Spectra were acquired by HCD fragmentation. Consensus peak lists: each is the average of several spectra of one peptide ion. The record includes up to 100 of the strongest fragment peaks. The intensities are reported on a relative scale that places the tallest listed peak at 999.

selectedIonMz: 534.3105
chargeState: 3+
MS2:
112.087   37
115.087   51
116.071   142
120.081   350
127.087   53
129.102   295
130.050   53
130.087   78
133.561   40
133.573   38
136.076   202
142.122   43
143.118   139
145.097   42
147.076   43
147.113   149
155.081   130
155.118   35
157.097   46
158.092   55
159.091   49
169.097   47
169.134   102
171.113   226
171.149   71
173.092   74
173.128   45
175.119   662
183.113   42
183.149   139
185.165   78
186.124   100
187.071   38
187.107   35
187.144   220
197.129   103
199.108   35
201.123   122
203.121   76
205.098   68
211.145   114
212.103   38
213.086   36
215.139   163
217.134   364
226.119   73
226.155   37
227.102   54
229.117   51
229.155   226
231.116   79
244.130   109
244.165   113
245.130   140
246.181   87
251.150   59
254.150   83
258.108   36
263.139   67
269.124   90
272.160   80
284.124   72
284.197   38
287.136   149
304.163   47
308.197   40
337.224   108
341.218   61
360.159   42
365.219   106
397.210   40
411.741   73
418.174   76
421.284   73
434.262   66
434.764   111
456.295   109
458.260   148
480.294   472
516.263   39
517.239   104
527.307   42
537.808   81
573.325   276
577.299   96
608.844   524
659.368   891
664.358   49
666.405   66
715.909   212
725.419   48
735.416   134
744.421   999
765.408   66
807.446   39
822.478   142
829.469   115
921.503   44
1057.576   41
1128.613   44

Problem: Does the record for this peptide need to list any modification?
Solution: No, none to report.

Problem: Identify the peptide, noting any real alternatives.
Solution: IGLTAADIYARPAIR (almost certain, 99%)

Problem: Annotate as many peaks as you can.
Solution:
ion	m/z
R-NH3 immonium	112.09
Y immonium	136.08
a2+	143.12
TA-CO internal	145.10
TA-H2O internal	155.08
y1-NH3+	158.09
PA internal	169.10
b2+	171.11
TA internal	173.09
y1+	175.12
AD internal	187.07
LT-CO internal	187.14
LT-H2O internal	197.13
DI-CO internal	201.12
LT internal	215.14
TAA-H2O internal	226.12
DI internal	229.12
TAA internal	244.13
GLT-H2O internal	254.15
AAD internal	258.11
GLT internal	272.16
b3+	284.20
y8++	480.29
y9++	537.81
b11++	573.33
y11++	608.84
y12++	659.37
y6-NH3+	666.41
y13++	715.91
y14-H2O++	735.42
y14++	744.42
y7-NH3+	829.47
y9-NH3+	1057.58
b11-NH3+	1128.61

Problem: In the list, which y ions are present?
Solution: y1, y8, y9, y11, y12, y13 and y14.

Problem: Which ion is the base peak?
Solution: The ion y14++ gives the peak at m/z 744.421; it corresponds to the last 14 residues (GLTAADIYARPAIR), charge 2+.